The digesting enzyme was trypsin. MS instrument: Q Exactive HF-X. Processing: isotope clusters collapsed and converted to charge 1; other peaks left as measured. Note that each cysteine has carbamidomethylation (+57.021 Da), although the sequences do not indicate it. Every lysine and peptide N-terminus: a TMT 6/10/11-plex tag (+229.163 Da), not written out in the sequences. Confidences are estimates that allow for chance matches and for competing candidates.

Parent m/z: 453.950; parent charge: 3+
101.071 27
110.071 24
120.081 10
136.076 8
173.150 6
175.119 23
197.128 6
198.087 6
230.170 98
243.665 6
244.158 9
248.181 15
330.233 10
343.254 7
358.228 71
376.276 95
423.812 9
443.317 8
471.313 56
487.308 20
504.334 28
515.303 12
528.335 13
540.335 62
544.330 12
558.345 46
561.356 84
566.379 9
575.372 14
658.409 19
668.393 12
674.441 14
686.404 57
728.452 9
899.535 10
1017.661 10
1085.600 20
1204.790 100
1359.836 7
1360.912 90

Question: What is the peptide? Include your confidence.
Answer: QLSQLGQK
Probability: 0.99
Competing matches: none found

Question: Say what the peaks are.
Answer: 230.170 whole tag, 376.276 y1, 561.356 y3, 358.228 b1, 540.335 b3-H2O, 686.404 b4, 471.313 b2, 558.345 b3, 504.334 y2, 101.071 imm. Q, 487.308 y2-NH3, 658.409 a4, 674.441 y4, 544.330 y3-NH3, 668.393 b4-H2O, 330.233 a1, 244.158 y2-NH3++, 443.317 a2, 1359.836 precursor

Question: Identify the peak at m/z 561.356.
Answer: Peak m/z 561.356 -> y3: the last 3 residues (GQK), charge 1+.

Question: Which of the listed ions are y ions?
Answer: y1, y2, y3 and y4.

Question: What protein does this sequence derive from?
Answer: Sec1 family domain-containing protein 1 (SCFD1, Q8WVM8), residues 635 to 642.

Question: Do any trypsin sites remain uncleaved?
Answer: The peptide contains none.